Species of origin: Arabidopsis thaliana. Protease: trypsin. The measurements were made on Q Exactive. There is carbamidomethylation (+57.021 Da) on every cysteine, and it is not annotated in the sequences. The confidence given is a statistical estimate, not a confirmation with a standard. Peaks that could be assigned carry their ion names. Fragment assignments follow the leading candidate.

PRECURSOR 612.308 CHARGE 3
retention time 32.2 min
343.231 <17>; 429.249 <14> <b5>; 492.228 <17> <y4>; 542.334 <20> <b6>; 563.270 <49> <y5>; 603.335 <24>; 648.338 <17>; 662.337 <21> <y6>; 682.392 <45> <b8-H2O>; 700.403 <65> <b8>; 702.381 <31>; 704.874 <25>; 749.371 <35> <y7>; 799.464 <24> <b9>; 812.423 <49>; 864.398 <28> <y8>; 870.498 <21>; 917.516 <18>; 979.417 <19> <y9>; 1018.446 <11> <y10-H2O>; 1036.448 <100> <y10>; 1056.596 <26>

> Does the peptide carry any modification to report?
No reportable modification.

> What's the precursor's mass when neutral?
1833.902 Da; that is (m/z − 1.00728) times 3.

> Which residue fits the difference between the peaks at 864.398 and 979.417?
The gap equals 115.019 and corresponds to aspartate (D), which has a residue mass of 115.027.

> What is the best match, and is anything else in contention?
KGGSVLASVGDDSVADETK
Confidence in the match: very high, 99%
Not ruled out: none found